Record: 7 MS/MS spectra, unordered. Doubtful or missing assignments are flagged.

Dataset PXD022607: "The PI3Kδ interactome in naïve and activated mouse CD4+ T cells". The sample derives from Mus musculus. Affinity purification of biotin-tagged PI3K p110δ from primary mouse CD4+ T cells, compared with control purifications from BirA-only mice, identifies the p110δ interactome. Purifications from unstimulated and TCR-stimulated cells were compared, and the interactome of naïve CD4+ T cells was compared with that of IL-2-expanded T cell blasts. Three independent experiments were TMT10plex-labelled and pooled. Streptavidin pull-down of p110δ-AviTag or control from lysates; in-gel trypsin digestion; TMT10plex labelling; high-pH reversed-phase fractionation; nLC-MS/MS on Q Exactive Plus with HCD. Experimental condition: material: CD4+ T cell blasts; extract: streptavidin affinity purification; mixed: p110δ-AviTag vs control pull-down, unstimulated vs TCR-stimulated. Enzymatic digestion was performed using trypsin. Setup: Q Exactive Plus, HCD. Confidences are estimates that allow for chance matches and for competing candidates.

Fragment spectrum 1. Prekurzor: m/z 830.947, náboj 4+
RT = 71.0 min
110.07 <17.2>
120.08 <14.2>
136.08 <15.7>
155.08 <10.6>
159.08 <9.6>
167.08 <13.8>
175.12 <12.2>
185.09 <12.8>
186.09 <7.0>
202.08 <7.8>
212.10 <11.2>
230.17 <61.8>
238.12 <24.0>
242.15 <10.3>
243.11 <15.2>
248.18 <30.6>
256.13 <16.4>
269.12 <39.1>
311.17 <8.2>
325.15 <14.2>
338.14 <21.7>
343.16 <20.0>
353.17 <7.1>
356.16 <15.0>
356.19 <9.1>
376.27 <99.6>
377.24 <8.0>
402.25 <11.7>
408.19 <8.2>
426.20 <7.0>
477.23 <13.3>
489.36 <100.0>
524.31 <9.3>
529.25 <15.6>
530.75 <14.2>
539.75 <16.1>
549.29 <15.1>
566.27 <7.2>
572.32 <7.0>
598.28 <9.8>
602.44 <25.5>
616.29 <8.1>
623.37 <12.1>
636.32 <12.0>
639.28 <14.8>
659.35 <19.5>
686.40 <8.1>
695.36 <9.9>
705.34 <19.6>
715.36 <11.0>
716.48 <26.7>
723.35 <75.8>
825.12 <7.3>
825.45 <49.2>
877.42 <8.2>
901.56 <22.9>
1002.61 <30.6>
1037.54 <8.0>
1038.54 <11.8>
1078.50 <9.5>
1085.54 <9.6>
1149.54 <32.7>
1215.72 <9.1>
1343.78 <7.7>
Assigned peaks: 376.27 (y1 +K[+229.1629]), 489.36 (y2 +I), 602.44 (y3 +I), 716.48 (y4 +N), 901.56 (y6 +GQ), 1002.61 (y7 +T), 1215.72 (y9 +NV), 1343.78 (y10 +Q), 402.25 (b2 +[+229.1629]-TA), 549.29 (b3 +M[+15.9949]), 636.32 (b4 +S), 723.35 (b5 +S), 877.42 (b7 +PG), 1078.50 (b9 +NS), 1149.54 (b10 +A), 572.32 (b4-CH4SO), 659.35 (b5-CH4SO), 705.34 (b5-H2O), 1085.54 (b10-CH4SO), 695.36 (a5), 155.08 (internal PG), 159.08 (internal SA), 167.08 (internal SP-H2O), 185.09 (internal SP), 186.09 (internal GQ), 202.08 (internal NS), 238.12 (internal SAP-H2O), 242.15 (internal IQ), 243.11 (internal QN), 256.13 (internal SAP), 269.12 (internal PGN), 343.16 (internal SAPS), 356.16 (internal SPGN), 356.19 (internal IQN), 230.17 (cleaved tag)
ID: [+229.1629]-TAM[+15.9949]SSPGNSAPSASTTAVIQNVTGQNIIK[+229.1629] as its M+1 isotope
Conf.: secure
Modified residues: a TMT 6/10/11-plex tag on the N-terminus, oxidation on M3 and a TMT 6/10/11-plex tag on K29; From protein: Nuclear factor related to kappa-B-binding protein (Nfrkb, Q6PIJ4); Precursor neutral mass: 3319.759 Da (M+1 peak)

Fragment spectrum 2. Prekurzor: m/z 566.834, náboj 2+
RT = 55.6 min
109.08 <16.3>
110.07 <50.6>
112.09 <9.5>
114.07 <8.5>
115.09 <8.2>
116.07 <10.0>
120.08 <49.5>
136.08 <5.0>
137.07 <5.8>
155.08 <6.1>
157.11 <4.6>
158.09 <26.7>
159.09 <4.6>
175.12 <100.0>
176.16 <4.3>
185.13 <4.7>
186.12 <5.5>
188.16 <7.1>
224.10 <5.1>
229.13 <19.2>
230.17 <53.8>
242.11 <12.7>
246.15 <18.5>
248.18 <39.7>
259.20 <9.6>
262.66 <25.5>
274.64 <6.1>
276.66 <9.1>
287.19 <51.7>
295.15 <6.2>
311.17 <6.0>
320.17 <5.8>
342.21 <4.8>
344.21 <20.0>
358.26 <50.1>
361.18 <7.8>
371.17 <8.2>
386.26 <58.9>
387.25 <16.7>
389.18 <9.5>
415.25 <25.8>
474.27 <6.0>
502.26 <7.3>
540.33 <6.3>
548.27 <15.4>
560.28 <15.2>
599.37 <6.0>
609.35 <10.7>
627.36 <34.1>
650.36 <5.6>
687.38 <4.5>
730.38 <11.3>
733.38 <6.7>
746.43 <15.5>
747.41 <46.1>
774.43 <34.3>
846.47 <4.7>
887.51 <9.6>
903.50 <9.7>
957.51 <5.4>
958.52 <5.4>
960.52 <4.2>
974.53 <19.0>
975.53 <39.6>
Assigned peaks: 175.12 (y1 +R), 246.15 (y2 +A), 650.36 (y6), 747.41 (y7 +P), 287.19 (b1 +[+229.1629]-G), 386.26 (b2 +V), 540.33 (b4 +PG), 627.36 (b5 +S), 774.43 (b6 +F), 887.51 (b7 +L), 157.11 (y1-H2O), 158.09 (y1-NH3), 229.13 (y2-NH3), 342.21 (y3-NH3), 730.38 (y7-NH3), 609.35 (b5-H2O), 259.20 (a1), 358.26 (a2), 599.37 (a5), 746.43 (a6), 155.08 (internal PG), 185.13 (internal LA), 224.10 (internal PGS-H2O), 242.11 (internal PGS), 389.18 (internal PGSF), 502.26 (internal PGSFL), 112.09 (Imm-R-NH3), 120.08 (Imm-F), 230.17 (cleaved tag)
ID: [+229.1629]-GVPGSFLAR
Conf.: secure
Modified residues: a TMT 6/10/11-plex tag on the N-terminus; From protein: Tyrosine-protein phosphatase non-receptor type 6 (Ptpn6, P29351); Precursor neutral mass: 1131.653 Da

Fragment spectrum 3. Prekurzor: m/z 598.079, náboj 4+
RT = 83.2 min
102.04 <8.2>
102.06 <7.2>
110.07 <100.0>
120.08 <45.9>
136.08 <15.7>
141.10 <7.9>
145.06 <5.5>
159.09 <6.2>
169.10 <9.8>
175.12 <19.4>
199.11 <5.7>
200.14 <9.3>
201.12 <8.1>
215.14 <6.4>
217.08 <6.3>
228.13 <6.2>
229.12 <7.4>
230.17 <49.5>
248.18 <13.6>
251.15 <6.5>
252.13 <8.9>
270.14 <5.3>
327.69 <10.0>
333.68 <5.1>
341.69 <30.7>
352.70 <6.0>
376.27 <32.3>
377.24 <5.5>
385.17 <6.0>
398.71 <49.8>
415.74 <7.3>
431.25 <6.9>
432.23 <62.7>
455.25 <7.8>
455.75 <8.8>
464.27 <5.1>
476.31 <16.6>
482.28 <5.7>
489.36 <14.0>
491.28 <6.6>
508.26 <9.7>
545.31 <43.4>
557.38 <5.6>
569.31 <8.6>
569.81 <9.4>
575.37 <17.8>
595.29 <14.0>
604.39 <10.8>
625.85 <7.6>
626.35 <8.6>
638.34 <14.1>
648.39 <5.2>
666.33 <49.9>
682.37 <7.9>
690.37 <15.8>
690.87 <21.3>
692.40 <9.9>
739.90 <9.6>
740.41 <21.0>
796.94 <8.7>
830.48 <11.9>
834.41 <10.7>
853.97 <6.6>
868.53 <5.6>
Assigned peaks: 175.12 (y1 +R), 431.25 (y5++), 690.37 (y9++), 739.90 (y10++ +V), 432.23 (b2 +[+229.1629]-SD), 545.31 (b3 +L), 682.37 (b4 +H), 341.69 (b4++), 398.71 (b5++ +N), 455.25 (b6++ +L), 569.31 (b8++ +VE), 625.85 (b9++ +L), 690.87 (b10-NH3++), 200.14 (internal NL-CO), 201.12 (internal DL-CO), 228.13 (internal NL), 229.12 (internal DL), 251.15 (internal LH), 102.06 (Imm-E), 110.07 (Imm-H), 120.08 (Imm-F), 230.17 (cleaved tag), 455.75 (b6++ M+1), 569.81 (b8++ M+1), 626.35 (b9++ M+1), 740.41 (y10++ M+1)
ID: [+229.1629]-SDLHNLVELFEAEK[+229.1629]ER as its M+2 isotope
Conf.: secure
Modified residues: a TMT 6/10/11-plex tag on the N-terminus and a TMT 6/10/11-plex tag on K14; From protein: Kinesin-like protein KIF15 (Kif15, Q6P9L6); Precursor neutral mass: 2388.287 Da (M+2 peak)

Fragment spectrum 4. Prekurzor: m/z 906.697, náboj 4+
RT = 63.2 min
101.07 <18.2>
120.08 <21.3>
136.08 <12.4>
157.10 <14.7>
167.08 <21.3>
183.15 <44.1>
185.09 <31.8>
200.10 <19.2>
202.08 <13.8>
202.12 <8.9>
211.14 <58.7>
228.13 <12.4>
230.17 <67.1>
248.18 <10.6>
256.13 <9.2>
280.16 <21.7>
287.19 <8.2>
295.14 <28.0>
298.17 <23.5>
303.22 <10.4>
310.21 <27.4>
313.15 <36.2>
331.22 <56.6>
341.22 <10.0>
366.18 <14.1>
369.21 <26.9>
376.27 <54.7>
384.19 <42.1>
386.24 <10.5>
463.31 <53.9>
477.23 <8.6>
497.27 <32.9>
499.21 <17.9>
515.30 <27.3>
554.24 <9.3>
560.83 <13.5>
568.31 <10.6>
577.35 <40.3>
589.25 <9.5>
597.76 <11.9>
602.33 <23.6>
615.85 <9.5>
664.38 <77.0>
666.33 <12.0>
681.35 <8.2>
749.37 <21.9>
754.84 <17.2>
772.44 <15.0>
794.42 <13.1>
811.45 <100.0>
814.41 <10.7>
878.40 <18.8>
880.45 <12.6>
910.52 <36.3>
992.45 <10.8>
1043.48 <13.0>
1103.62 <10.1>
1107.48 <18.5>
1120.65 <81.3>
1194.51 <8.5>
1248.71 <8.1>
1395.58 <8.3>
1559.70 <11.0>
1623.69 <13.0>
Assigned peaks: 376.27 (y1 +K[+229.1629]), 463.31 (y2 +S), 577.35 (y3 +N), 664.38 (y4 +S), 811.45 (y5 +F), 910.52 (y6 +V), 1120.65 (y8 +PL), 560.83 (y8++), 1248.71 (y9 +Q), 331.22 (b1 +[+229.1629]-T), 515.30 (b3 +PS), 602.33 (b4 +S), 749.37 (b5 +M[+15.9949]), 878.40 (b6 +E), 992.45 (b7 +N), 1107.48 (b8 +D), 1194.51 (b9 +S), 1395.58 (b11 +SN), 1623.69 (b13 +LD), 794.42 (y5-NH3), 1103.62 (y8-NH3), 615.85 (y9-H2O++), 814.41 (b6-CH4SO), 1043.48 (b8-CH4SO), 1559.70 (b13-CH4SO), 303.22 (a1), 157.10 (internal PS-CO), 167.08 (internal PS-H2O), 183.15 (internal PL-CO), 185.09 (internal PS), 200.10 (internal QA), 202.08 (internal SN), 211.14 (internal PL), 228.13 (internal NL), 256.13 (internal APS), 280.16 (internal PSL-H2O), 295.14 (internal PSQ-H2O), 298.17 (internal PSL), 310.21 (internal PLV), 313.15 (internal PSQ), 369.21 (internal APSL), 384.19 (internal PSQA), 497.27 (internal PSLAQ), 101.07 (Imm-Q), 120.08 (Imm-F), 230.17 (cleaved tag)
ID: [+229.1629]-TPSSM[+15.9949]ENDSSNLDPSQAPSLAQPLVFSNSK[+229.1629] as its M+1 isotope
Conf.: favoured
Next best: [+229.1629]-TPSSM[+15.9949]ENDSSNLDPSQ[+0.9840]APSLAQPLVFSNSK[+229.1629] [outside chance]
The 1 Da shift has two readings: isotope or deamidation.
Precursor neutral mass: 3622.759 Da (M+1 peak)

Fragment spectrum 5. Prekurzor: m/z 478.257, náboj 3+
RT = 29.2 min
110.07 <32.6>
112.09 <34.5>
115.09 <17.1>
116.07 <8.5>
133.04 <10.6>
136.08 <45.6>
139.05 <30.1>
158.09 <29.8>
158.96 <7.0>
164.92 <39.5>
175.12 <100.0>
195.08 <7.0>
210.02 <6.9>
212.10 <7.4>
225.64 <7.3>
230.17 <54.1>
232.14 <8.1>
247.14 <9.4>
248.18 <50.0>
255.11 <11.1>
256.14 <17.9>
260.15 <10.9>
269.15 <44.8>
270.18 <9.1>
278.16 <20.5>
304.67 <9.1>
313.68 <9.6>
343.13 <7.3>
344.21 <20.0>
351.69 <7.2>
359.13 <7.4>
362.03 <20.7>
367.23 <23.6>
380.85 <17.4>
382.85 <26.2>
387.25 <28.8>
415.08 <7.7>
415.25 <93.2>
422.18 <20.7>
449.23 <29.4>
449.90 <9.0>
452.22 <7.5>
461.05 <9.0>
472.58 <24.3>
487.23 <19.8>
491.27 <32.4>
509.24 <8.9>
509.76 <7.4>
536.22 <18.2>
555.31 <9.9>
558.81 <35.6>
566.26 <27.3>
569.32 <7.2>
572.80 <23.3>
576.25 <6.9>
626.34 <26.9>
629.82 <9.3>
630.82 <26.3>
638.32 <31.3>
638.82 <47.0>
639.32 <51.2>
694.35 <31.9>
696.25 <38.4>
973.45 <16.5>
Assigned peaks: 175.12 (y1 +R), 452.22 (y3 +YN), 509.24 (y4 +G), 566.26 (y5 +G), 509.76 (y9++), 344.21 (b2 +[+229.1629]-GG), 415.25 (b3 +A), 569.32 (b5 +PG), 491.27 (b9++), 572.80 (b10++ +Y), 629.82 (b11++ +N), 158.09 (y1-NH3), 387.25 (a3), 472.58 (prec-NH3+++), 112.09 (Imm-R-NH3), 136.08 (Imm-Y), 230.17 (cleaved tag)
ID: [+229.1629]-GGAPGNR[+28.0313]GGYNR
Conf.: probable
Modified residues: a TMT 6/10/11-plex tag on the N-terminus and dimethylation on R7; From protein: Heterogeneous nuclear ribonucleoprotein U (Hnrnpu, Q8VEK3); Precursor neutral mass: 1431.749 Da

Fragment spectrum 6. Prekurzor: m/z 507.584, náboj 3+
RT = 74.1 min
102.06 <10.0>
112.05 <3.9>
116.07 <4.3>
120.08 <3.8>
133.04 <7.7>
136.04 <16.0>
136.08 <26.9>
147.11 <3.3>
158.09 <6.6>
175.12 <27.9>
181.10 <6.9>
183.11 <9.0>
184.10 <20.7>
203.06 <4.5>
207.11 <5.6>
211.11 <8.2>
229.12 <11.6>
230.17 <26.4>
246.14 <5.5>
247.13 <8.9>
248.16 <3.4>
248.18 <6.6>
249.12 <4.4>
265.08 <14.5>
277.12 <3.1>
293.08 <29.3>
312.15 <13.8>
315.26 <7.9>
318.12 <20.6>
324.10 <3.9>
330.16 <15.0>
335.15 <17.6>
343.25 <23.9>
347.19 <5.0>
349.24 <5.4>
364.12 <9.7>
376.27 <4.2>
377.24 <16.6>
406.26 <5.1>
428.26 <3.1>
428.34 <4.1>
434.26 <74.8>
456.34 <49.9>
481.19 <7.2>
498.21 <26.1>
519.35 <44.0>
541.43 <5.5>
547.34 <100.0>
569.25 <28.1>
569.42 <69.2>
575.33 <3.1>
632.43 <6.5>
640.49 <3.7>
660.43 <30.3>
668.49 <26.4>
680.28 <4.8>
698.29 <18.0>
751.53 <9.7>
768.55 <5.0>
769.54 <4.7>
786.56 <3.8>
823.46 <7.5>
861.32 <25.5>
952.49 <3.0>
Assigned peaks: 175.12 (y1 +R), 335.15 (y2 +C[+57.0215]), 498.21 (y3 +Y), 569.25 (y4 +A), 698.29 (y5 +E), 861.32 (y6 +M[+31.9898]), 377.24 (b1 +[+229.1629]-F), 434.26 (b2 +G), 547.34 (b3 +L), 660.43 (b4 +I), 823.46 (b5 +M[+31.9898]), 952.49 (b6 +E), 158.09 (y1-NH3), 318.12 (y2-NH3), 481.19 (y3-NH3), 680.28 (y5-H2O), 349.24 (a1), 406.26 (a2), 519.35 (a3), 632.43 (a4), 249.12 (internal IM[+31.9898]-CO), 265.08 (internal M[+31.9898]E-CO), 277.12 (internal IM[+31.9898]), 293.08 (internal M[+31.9898]E), 324.10 (internal YC[+57.0215]), 364.12 (internal M[+31.9898]EA), 102.06 (Imm-E), 120.08 (Imm-F), 133.04 (Imm-C(cam)), 136.08 (Imm-Y), 230.17 (cleaved tag)
ID: [+229.1629]-FGLIM[+31.9898]EAYC[+57.0215]R
Conf.: probable
Modified residues: a TMT 6/10/11-plex tag on the N-terminus, dioxidation on M5 and carbamidomethylation on C9; Precursor neutral mass: 1519.730 Da

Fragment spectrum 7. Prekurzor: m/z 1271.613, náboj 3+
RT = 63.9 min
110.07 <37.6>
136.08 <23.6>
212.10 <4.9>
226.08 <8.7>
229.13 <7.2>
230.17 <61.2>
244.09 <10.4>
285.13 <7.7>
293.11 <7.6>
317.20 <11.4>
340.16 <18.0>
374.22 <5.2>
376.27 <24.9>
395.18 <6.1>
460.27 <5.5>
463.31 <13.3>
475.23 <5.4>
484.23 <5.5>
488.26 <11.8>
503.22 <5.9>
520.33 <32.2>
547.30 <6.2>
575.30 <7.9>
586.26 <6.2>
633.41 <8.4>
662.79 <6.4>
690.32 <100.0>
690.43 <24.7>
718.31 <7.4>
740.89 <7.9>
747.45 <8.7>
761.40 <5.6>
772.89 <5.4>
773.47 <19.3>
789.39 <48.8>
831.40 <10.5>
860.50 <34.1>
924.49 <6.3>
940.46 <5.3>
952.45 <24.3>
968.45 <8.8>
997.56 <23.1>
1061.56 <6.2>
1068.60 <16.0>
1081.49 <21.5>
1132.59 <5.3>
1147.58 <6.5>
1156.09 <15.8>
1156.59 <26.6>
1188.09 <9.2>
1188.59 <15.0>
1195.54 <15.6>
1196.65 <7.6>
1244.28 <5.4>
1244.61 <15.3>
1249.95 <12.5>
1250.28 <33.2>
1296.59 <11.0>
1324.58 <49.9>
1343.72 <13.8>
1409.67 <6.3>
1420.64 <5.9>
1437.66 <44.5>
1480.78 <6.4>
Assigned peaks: 376.27 (y1 +K[+229.1629]), 463.31 (y2 +S), 520.33 (y3 +G), 633.41 (y4 +L), 690.43 (y5 +G), 924.49 (y7 +SM[+15.9949]), 1061.56 (y8 +H), 1132.59 (y9 +A), 772.89 (y12++ +HFQ), 1188.09 (y20++), 317.20 (b1 +[+229.1629]-S), 374.22 (b2 +G), 488.26 (b3 +N), 575.30 (b4 +S), 690.32 (b5 +D), 789.39 (b6 +V), 952.45 (b7 +Y), 1081.49 (b8 +E), 1195.54 (b9 +N), 1324.58 (b10 +E), 1437.66 (b11 +I), 773.47 (y6-CH4SO), 860.50 (y7-CH4SO), 997.56 (y8-CH4SO), 1068.60 (y9-CH4SO), 1196.65 (y10-CH4SO), 1343.72 (y11-CH4SO), 1480.78 (y12-CH4SO), 740.89 (y12-CH4SO++), 1156.09 (y20-CH4SO++), 1420.64 (b11-NH3), 460.27 (a3), 547.30 (a4), 761.40 (a6), 1296.59 (a10), 1409.67 (a11), 1249.95 (prec-CH4SO+++), 212.10 (internal PGG), 226.08 (internal EN-H2O), 244.09 (internal EN), 285.13 (internal HF), 293.11 (internal YE), 340.16 (internal PGGQ), 484.23 (internal HFQA), 503.22 (internal PGGQY), 110.07 (Imm-H), 136.08 (Imm-Y), 230.17 (cleaved tag), 1156.59 (y20-CH4SO++ M+1), 1188.59 (y20++ M+1), 1250.28 (prec-CH4SO+++ M+1)
ID: [+229.1629]-SGNSDVYENEIPGGQYTNLHFQAHSM[+15.9949]GLGSK[+229.1629] as its M+1 isotope
Conf.: probable
Modified residues: a TMT 6/10/11-plex tag on the N-terminus, oxidation on M26 and a TMT 6/10/11-plex tag on K31; Precursor neutral mass: 3811.817 Da (M+1 peak)